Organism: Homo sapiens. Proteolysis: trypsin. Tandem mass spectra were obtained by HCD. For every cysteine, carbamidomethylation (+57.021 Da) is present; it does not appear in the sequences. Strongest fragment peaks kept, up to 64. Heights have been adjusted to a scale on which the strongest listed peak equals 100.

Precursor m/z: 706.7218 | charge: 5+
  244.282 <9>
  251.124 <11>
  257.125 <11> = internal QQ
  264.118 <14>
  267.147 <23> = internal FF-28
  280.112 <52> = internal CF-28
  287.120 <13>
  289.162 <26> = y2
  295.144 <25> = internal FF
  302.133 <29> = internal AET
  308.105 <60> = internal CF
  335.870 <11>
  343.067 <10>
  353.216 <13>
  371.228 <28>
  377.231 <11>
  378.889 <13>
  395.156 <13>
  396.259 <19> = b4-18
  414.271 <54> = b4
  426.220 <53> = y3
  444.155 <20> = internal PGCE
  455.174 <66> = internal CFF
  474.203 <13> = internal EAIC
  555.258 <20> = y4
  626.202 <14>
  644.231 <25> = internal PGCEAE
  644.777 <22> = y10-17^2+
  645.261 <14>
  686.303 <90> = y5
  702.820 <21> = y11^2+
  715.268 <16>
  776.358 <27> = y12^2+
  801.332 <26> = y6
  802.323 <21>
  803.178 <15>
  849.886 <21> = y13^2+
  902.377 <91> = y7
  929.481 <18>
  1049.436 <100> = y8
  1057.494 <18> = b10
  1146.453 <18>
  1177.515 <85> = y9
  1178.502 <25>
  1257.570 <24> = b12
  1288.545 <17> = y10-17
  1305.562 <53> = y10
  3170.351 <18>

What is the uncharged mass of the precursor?
Using (m/z − 1.00728) × 5, the mass is 3528.573 Da.

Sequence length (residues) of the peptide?
It contains 30 residues.

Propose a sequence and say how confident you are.
AKLTPGCEAEAETEAICFFVQQFTDMEHNR - secure

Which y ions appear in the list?
y2, y3, y4, y5, y6, y7, y8, y9, y10, y11, y12 and y13.

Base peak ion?
Peak at m/z 1049.436, assigned y8: the last 8 residues (FTDMEHNR), charge 1+.

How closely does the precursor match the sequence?
Against the calculated m/z of 706.7222, the error is -0.6 ppm.

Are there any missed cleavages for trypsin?
No cut occurred after K2, so the count is 1.